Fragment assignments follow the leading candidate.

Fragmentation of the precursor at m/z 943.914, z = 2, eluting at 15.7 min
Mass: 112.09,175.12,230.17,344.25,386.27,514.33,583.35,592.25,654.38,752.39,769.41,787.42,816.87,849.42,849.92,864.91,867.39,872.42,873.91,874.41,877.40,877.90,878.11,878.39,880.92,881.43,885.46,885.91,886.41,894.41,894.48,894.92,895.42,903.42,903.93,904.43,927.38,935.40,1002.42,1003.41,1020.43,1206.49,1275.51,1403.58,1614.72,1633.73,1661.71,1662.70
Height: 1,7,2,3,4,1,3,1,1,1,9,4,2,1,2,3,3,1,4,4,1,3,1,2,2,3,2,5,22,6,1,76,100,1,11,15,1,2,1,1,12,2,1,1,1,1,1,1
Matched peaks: [(895.42, "prec-H3PO4++ iso1"), (894.92, "prec-H3PO4++"), (1020.43, "y(7)"), (769.41, "b(5)-H3PO4"), (175.12, "y(1)"), (386.27, "b(1)"), (583.35, "b(3)-H3PO4"), (867.39, "b(5)"), (1206.49, "y(9)"), (935.40, "prec-NH3++"), (230.17, "whole tag"), (1614.72, "b(11)-H3PO4"), (1002.42, "y(7)-H2O"), (1403.58, "y(11)-H3PO4"), (112.09, "R-NH3 immonium"), (514.33, "b(2)"), (1003.41, "y(7)-NH3"), (592.25, "y(4)"), (1275.51, "y(10)-H3PO4"), (654.38, "b(4)-H3PO4")]
Leading candidate: [TMT6plex]-RQS[Phospho]ADWQNC[Carbamidomethyl]QER (0.99)
Chemical formula: C70[13C]4H117N25[15N]O28PS; Monoisotopic mass: 1885.8093 Da; Explained intensity: 69%; Cleavages seen: 6 of 11; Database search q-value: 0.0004; Source protein: Hdc homolog, cell cycle regulator (heca, Q5RIN9); Protein positions: 217-228

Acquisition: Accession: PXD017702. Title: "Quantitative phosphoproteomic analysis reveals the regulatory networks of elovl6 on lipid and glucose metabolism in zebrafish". Origin (species): Danio rerio. Sample conditions: material: liver; extract: IMAC phosphopeptide enrichment; tmt mix: wild type and elovl6 knockout livers. Enzyme: trypsin. The mass spectrometer used was Q Exactive Plus, with HCD as the fragmentation method.